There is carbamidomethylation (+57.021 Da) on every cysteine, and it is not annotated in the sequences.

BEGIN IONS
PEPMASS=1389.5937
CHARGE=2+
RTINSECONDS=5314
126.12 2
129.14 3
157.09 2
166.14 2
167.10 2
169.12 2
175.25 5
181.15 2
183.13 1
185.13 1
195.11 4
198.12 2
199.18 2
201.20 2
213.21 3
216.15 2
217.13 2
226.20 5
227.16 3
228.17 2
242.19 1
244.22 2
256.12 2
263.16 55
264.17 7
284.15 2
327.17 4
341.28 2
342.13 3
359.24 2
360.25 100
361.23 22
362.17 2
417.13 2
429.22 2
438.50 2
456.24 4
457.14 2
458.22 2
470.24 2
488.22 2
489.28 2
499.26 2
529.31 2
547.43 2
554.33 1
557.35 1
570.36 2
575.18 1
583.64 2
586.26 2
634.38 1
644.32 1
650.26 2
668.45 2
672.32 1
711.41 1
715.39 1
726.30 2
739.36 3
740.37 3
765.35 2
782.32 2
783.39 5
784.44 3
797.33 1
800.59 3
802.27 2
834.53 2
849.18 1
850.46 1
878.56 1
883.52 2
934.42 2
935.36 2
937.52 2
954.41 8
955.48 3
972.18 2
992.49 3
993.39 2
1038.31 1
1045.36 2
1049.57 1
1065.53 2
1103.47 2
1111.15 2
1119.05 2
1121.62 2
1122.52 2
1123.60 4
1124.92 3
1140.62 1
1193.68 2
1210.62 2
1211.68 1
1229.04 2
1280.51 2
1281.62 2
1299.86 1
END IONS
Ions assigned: 263.16 [y2], 360.25 [y3], 934.42 [y9], 800.59 [b7], 342.13 [y3-18], 199.18 [b2-17], 327.17 [b3-18], 668.45 [b6-17], 783.39 [b7-17], 1122.52 [b10-18], 1123.60 [b10-17], 1210.62 [b11-17], 1281.62 [b12-17], 361.23 [y3 13C], 784.44 [b7-17 13C], 1211.68 [b11-17 13C]
Peptide call: QSEPKDDPWGSAPASGSFSGADDEPPF (very likely, 90%)
Calculated mass: 2777.1729 Da
Mass error: -0.0 ppm
Matched intensity: 55%
Cleavages seen: 4 of 26
Precursor neutral mass: 2777.173 Da
Residues whose order the peaks leave open: Q1-D7, P8-F18, S19-E24, P26-F27

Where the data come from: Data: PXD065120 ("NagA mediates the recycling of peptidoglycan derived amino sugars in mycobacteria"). Species sampled: Mycolicibacterium smegmatis. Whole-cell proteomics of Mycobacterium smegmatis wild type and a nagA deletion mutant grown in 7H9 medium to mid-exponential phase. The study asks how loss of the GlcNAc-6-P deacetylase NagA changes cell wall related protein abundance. Recorded for this sample: material: whole cells; medium: Middlebrook 7H9; time: mid-exponential phase (OD600 0.8); genotype: wild type. Protease: trypsin. MS/MS acquired on Orbitrap Fusion. The fragment scans are low resolution (about ±0.5 m/z).